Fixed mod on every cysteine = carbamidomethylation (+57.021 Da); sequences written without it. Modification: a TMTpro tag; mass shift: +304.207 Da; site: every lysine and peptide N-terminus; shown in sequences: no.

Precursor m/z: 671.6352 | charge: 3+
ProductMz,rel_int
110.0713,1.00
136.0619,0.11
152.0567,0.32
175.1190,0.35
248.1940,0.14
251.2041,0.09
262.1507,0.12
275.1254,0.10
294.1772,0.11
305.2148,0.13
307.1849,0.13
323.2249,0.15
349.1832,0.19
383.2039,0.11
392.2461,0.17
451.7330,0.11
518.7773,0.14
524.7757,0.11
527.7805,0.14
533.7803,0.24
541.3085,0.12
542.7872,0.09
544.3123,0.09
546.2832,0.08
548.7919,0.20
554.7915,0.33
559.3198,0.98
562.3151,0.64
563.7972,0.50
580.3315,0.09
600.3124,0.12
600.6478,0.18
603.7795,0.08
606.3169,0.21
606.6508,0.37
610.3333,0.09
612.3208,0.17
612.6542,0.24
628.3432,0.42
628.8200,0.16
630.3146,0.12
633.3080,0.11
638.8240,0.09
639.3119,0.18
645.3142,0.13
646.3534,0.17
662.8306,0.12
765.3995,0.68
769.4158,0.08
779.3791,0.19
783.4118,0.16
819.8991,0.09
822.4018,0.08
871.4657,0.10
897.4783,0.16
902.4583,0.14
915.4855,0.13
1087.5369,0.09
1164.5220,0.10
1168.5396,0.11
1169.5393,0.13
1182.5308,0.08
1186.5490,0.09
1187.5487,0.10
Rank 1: STS(+79.97)PAGQHHS(+79.97)PISSR
P(correct): 85%
Lower-ranked matches: ST(+79.97)SPAGQHHS(+79.97)PISSR [15%]
PTMs: phosphorylation on S3 and phosphorylation on S10
Calculated mass: 2011.8839 Da
Precursor error: -0.1 ppm
Organism: Homo sapiens
Observed mass: 2011.884 Da
Order not fixed by the main ion series: T2-S10, P11-I12
Fragment ions, assuming the first: 110.0713 is H immonium | 175.1190 is y1 | 262.1507 is y2 | 275.1254 is HH internal | 305.2148 is tag ion | 349.1832 is y3 | 383.2039 is y7-H3PO4++ | 392.2461 is b1 | 451.7330 is y8-H3PO4++ | 541.3085 is y5-H2O | 559.3198 is y5 | 562.3151 is b3-H3PO4 | 628.3432 is y6-H3PO4 | 765.3995 is y7-H3PO4 | 902.4583 is y8-H3PO4 | 915.4855 is b7-H3PO4 | 1087.5369 is y10-H3PO4

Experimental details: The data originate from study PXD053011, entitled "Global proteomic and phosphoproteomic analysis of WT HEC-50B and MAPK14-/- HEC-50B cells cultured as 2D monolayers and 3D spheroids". The biological source of the sample is Homo sapiens. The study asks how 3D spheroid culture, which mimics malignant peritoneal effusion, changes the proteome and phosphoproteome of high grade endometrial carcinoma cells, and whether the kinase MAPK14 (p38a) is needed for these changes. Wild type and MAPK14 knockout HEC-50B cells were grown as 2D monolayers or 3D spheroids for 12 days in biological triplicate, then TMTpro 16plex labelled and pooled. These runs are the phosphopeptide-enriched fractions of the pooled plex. Conditions of this sample: strain: HEC-50B; material: cells; time: 12 days culture; extract: phosphopeptides (Fe-NTA enrichment); mixed conditions: wild type and MAPK14 knockout, 2D monolayer and 3D spheroid; fraction: 2. Enzymatic digestion was performed using trypsin. Fragment spectra were generated by HCD and measured on Orbitrap Exploris 480.